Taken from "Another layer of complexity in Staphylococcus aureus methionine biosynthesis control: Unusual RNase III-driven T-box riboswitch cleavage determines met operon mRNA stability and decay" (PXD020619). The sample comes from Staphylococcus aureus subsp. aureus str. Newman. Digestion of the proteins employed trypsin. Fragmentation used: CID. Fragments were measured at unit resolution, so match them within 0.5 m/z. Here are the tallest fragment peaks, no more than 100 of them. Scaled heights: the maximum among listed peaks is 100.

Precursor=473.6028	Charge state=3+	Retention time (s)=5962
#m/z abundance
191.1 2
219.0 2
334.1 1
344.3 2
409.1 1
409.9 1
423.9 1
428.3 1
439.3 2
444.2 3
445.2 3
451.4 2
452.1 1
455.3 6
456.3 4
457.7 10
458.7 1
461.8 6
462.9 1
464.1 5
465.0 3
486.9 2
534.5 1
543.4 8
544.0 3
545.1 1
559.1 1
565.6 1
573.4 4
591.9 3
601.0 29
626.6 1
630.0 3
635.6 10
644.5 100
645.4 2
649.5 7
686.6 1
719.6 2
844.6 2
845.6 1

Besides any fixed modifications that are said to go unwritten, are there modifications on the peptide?
The answer is no.

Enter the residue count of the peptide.
The peptide is 13 residues long.

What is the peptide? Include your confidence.
MSDLKGTLELLAK 99%

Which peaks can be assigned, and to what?
219.0: b2
444.2: y4
486.9: y9(2+)
543.4: y10(2+)
573.4: y5
591.9: y11-H2O(2+)
601.0: y11(2+)
635.6: y12-H2O(2+)
644.5: y12(2+)
844.6: y8
845.6: y8 iso1

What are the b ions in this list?
b2.

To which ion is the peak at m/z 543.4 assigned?
The identity of the m/z 543.4 peak is y10(2+): the last 10 residues (LKGTLELLAK), charge 2+.